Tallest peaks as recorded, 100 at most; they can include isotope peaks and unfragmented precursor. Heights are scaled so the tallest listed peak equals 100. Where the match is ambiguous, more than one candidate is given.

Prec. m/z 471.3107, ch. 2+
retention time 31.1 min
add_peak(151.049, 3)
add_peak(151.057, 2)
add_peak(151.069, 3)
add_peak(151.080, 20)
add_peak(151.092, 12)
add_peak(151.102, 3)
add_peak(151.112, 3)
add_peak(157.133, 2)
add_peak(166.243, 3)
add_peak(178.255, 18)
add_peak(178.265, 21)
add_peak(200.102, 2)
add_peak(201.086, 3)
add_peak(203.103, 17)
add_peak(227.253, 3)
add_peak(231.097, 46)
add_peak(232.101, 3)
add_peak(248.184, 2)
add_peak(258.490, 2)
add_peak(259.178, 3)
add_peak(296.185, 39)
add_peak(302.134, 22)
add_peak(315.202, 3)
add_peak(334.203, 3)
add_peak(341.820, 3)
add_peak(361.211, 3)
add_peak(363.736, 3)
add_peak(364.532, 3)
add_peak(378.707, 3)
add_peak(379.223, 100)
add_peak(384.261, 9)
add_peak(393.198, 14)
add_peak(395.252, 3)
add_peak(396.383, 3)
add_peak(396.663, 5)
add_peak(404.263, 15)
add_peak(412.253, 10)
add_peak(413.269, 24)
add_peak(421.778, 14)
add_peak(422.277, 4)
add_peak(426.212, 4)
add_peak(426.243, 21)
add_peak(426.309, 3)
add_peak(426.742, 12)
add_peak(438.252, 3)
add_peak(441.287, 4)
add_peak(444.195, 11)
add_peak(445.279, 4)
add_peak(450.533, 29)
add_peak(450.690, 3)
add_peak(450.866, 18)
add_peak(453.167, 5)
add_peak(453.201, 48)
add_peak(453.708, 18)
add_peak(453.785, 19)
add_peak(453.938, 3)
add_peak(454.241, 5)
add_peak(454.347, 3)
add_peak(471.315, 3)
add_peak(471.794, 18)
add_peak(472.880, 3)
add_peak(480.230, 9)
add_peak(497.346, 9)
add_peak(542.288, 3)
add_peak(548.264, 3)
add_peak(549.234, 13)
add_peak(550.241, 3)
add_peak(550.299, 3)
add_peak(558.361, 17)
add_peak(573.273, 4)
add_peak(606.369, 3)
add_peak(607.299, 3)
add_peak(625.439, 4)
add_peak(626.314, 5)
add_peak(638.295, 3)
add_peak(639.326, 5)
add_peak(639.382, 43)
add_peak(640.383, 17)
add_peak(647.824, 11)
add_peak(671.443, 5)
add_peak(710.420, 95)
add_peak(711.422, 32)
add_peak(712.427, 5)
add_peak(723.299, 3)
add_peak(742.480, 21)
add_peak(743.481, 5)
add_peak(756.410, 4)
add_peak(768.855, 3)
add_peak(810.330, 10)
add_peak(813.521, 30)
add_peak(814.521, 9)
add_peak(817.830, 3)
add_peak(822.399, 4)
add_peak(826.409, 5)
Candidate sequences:
- KAAILKAQV 90%
Modified residues: none
Chemical formula: C43H80N12O11
Theoretical neutral mass: 940.6070 Da
Error: -0.1 ppm
Intensity explained: 12%
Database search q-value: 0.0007
Protein match: Small nuclear ribonucleoprotein Sm D3 (SNRPD3, P62318)
Protein positions: 99-107
Protein's organism: Homo sapiens
Precursor neutral mass: 940.607 Da
Peak assignments: 384.261 b4, 404.263 b8-NH3++, 445.279 y4, 497.346 b5, 558.361 y5, 625.439 b6, 671.443 y6, 742.480 y7, 743.481 y7 isotope, 813.521 y8, 814.521 y8 isotope
Looks chimeric with: TEAPLNPKA/2 at m/z 470.76, with 231.097 b2, 302.134 b3, 315.202 y3, 626.314 b6, 639.382 y6, 710.420 y7

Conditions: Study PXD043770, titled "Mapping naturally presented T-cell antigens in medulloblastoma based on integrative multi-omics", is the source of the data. The sample was obtained from Homo sapiens. Sample details: material: brain tumor tissue; clinical group: medulloblastoma; extract: HLA class I immunoprecipitation (W6/32). Enzyme: none (no digestion step). Fragmentation: CID; instrument: Orbitrap Fusion Lumos.